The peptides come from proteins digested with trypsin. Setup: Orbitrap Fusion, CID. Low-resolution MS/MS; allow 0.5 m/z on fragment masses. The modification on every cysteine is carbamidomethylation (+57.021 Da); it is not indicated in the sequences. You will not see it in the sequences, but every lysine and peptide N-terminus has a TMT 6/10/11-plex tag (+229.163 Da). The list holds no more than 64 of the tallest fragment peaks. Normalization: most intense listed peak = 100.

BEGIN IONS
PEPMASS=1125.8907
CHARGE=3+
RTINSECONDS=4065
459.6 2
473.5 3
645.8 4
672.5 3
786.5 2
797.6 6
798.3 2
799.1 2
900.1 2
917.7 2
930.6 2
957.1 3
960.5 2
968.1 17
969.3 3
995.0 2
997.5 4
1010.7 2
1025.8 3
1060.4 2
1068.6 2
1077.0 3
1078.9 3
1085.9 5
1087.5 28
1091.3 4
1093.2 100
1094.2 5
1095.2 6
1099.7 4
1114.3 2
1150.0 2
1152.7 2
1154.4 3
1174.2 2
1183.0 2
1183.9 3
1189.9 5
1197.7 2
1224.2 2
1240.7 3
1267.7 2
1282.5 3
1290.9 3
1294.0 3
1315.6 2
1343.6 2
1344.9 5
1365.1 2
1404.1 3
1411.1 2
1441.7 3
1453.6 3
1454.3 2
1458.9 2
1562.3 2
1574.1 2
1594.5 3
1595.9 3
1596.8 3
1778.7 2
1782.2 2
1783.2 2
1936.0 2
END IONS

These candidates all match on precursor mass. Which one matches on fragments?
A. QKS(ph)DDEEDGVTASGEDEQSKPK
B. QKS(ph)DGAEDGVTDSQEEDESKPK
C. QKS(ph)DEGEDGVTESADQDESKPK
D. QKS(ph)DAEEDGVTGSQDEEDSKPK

QKS(ph)DAEEDGVTGSQDEEDSKPK, option D.

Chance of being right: 99%
Matched peaks: p-H3PO4+++ at 1093.2, y14++ at 968.1, b4 at 997.5, b6-H3PO4 at 1099.7, b8 at 1441.7, y15++ at 1025.8, y7 at 1290.9, y20-H3PO4++ at 1282.5, b8-H3PO4++ at 672.5, y2 at 473.5, b6 at 1197.7, y13-H2O++ at 930.6, b8-H3PO4 at 1343.6, y4 at 917.7, b5 at 1068.6